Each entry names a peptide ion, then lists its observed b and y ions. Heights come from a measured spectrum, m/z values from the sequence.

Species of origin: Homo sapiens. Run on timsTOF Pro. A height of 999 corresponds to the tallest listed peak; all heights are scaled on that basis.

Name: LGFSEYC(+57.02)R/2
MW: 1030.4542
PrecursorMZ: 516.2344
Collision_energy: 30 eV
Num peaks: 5
498.213 340 y3+
627.255 208 y4+
714.288 999 y5+
861.356 124 y6+
918.377 381 y7+

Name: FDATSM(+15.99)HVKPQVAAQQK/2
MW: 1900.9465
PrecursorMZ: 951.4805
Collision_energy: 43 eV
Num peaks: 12
403.230 598 y3+
474.267 437 y4+
545.304 642 y5+
644.373 482 y6+
806.314 830 b7+
869.484 999 y8+
905.382 250 b8+
997.579 526 y9+
1033.477 606 b9+
1096.647 883 y10+
1233.706 294 y11+
1428.694 669 b13+

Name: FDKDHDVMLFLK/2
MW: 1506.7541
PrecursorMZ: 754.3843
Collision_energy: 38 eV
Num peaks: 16
391.198 807 b3+
407.265 999 y3+
506.225 749 b4+
520.349 682 y4+
643.283 891 b5+
651.390 699 y5+
750.458 907 y6+
758.310 350 b6+
857.379 599 b7+
988.419 250 b8+
1002.544 907 y8+
1101.503 375 b9+
1245.666 466 y10+
1248.572 733 b10+
1360.693 408 y11+
1361.656 425 b11+

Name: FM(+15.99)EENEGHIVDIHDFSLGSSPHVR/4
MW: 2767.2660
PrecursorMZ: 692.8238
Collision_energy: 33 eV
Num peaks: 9
659.274 631 b11++
682.363 999 y6+
715.816 517 b12++
726.373 617 y13++
739.385 574 y7+
852.469 326 y8+
889.963 659 y16++
939.501 290 y9+
1086.569 418 y10+

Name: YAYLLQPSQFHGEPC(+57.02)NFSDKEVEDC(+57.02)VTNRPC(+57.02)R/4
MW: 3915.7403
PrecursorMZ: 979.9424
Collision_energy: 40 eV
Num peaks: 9
398.171 964 b3+
432.202 992 y3+
511.255 999 b4+
624.339 538 b5+
703.319 454 y11++
752.398 747 b6+
902.463 678 y7+
1063.473 342 y17++
1405.631 587 y11+

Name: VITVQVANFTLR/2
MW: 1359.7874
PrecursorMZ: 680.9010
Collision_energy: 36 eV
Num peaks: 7
288.203 999 y2+
650.362 516 y5+
721.399 477 y6+
820.468 536 y7+
948.526 464 y8+
1047.595 392 y9+
1148.642 333 y10+

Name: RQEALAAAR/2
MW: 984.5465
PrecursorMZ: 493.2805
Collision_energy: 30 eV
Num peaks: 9
388.230 509 y4+
485.247 999 b4+
572.352 502 y6+
598.331 643 b5+
669.368 613 b6+
701.394 319 y7+
740.405 405 b7+
811.442 754 b8+
829.453 294 y8+

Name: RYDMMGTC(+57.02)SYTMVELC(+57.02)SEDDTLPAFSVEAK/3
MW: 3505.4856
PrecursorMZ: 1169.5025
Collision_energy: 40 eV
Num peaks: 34
424.729 514 y8++
446.261 868 y4+
533.293 808 y5+
566.239 425 b4+
633.241 588 b10++
680.361 686 y6+
683.765 495 b11++
697.280 308 b5+
751.398 406 y7+
798.819 635 b13++
834.875 290 y15++
848.451 999 y8+
855.349 514 b7+
863.341 514 b14++
891.417 644 y16++
919.883 434 b15++
955.938 318 y17++
961.535 360 y9+
999.898 294 b16++
1015.379 247 b8+
1043.414 261 b17++
1062.583 383 y10+
1107.935 257 b18++
1177.610 247 y11+
1222.962 546 b20++
1265.475 430 b10+
1273.486 458 b21++
1292.637 42 y12+
1330.028 378 b22++
1366.522 415 b11+
1405.614 710 y25++
1421.679 47 y13+
1487.607 607 b25++
1508.712 266 y14+

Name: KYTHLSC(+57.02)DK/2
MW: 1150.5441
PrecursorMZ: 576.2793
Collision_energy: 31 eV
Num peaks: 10
509.202 999 y4+
530.272 195 b4+
622.286 290 y5+
643.356 274 b5+
730.388 315 b6+
759.345 390 y6+
860.393 299 y7+
890.419 228 b7+
1005.446 199 b8+
1023.456 340 y8+